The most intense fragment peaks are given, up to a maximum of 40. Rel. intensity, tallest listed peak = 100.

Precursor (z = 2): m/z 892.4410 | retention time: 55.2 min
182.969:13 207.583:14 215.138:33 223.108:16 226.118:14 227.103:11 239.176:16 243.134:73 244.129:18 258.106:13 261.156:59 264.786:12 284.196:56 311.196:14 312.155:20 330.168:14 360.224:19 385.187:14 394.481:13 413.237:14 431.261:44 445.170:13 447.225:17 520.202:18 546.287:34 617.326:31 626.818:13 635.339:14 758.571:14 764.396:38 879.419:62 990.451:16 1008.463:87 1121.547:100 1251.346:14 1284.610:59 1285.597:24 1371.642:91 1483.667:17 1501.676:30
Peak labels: 261.156 = y2 +NK, 360.224 = y3 +V, 431.261 = y4 +A, 546.287 = y5 +D, 617.326 = y6 +A, 764.396 = y7 +F, 879.419 = y8 +D, 1008.463 = y9 +E, 1121.547 = y10 +L, 1284.610 = y11 +Y, 1371.642 = y12 +S, 284.196 = b3 +GIL, 413.237 = b4 +E, 244.129 = y2-NH3, 990.451 = y9-H2O, 1483.667 = y13-NH3, 215.138 = internal LE-CO, 243.134 = internal LE, 258.106 = internal ADA, 312.155 = internal LES-H2O, 330.168 = internal LES
Best candidate: GILESYLEDFADAVNK (prob. 99%)
Mass error: -0.1 ppm | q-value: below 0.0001 | Source protein: DUF676 domain-containing protein (CTHT_0042740, G0SAL8) | Location: 353-368 | Taxon: Chaetomium thermophilum

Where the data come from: The origin of the sample is Thermochaetoides thermophila. Mitochondrial complex I was purified from the thermophilic fungus Chaetomium thermophilum for a cryo-EM structure study. A single proteomic run checks the protein composition of the purified complex. Digestion protease: trypsin. Data were collected with HCD fragmentation on Orbitrap Fusion Lumos.